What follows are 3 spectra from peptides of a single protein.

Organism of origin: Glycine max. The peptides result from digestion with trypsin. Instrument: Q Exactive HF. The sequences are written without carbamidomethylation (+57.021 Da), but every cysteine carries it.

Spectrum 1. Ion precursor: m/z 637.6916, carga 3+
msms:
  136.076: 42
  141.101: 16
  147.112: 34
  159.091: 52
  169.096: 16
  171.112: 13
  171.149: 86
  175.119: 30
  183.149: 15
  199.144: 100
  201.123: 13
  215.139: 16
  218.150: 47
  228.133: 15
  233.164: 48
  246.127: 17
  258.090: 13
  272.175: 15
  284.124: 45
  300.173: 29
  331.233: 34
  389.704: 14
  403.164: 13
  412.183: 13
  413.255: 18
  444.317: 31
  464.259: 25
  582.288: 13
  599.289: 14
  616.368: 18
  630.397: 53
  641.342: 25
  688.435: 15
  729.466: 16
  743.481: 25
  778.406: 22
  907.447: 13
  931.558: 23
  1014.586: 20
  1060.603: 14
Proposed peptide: VVLPADQGAESTIWLIAK, 99%
Fragment matches: y1 at 147.112; y2 at 218.150; y3 at 331.233; y4 at 444.317; y5 at 630.397; y6 at 743.481; y8 at 931.558; y9 at 1060.603; b2 at 199.144; y2-NH3 at 201.123; a2 at 171.149; int. PA-CO at 141.101; int. PA at 169.096; int. TI at 215.139; int. IW-CO at 272.175; int. PAD at 284.124; int. IW at 300.173; int. PADQ at 412.183; int. IWL at 413.255; imm(W) at 159.091

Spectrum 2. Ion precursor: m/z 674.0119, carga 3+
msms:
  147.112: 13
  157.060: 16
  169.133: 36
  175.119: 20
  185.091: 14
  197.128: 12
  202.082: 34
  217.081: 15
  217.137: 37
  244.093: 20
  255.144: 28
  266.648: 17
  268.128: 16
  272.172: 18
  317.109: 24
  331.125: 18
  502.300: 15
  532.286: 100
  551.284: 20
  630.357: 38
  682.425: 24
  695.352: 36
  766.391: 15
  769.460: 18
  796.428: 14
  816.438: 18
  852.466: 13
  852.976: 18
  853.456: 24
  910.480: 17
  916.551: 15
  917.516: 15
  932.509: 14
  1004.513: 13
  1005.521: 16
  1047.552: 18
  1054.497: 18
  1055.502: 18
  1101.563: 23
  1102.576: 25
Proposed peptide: SNDLARPVLGGSSAYPYPR, 99%
Fragment matches: y1 at 175.119; y2 at 272.172; y4 at 532.286; y4++ at 266.648; y5 at 695.352; y6 at 766.391; y10 at 1054.497; y16++ at 852.466; b2 at 202.082; b3 at 317.109; b8 at 853.456; y2-NH3 at 255.144; y10 13C at 1055.502

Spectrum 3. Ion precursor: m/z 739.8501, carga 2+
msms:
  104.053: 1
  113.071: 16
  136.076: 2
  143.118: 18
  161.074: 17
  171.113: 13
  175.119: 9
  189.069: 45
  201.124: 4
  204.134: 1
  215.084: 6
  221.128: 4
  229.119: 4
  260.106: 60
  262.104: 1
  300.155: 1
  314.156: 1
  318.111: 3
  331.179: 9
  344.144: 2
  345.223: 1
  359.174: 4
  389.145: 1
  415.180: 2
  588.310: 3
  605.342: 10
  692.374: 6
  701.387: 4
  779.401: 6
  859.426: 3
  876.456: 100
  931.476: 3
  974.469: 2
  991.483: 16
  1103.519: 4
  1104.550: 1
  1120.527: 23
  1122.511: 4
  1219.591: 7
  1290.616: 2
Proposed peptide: GMAVEDPSSPYGLR, 99%
Fragment matches: y1 at 175.119; y3 at 345.223; y5 at 605.342; y6 at 692.374; y7 at 779.401; y8 at 876.456; y9 at 991.483; y10 at 1120.527; y11 at 1219.591; y12 at 1290.616; b2 at 189.069; b3 at 260.106; b4 at 359.174; y5-NH3 at 588.310; y8-NH3 at 859.426; y9-NH3 at 974.469; a2 at 161.074; a4 at 331.179; int. AV-CO at 143.118; int. AV at 171.113; int. VE-CO at 201.124; int. VE at 229.119; int. AVE at 300.155; int. VED at 344.144; int. AVED at 415.180; imm(M) at 104.053; imm(Y) at 136.076

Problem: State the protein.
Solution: Lipoxygenase (LOX9, I1KH67).

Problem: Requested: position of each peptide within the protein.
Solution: SNDLARPVLGGSSAYPYPR (226-244), VVLPADQGAESTIWLIAK (493-510), GMAVEDPSSPYGLR (616-629).

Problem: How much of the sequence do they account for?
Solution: 51 out of 865 residues (6%).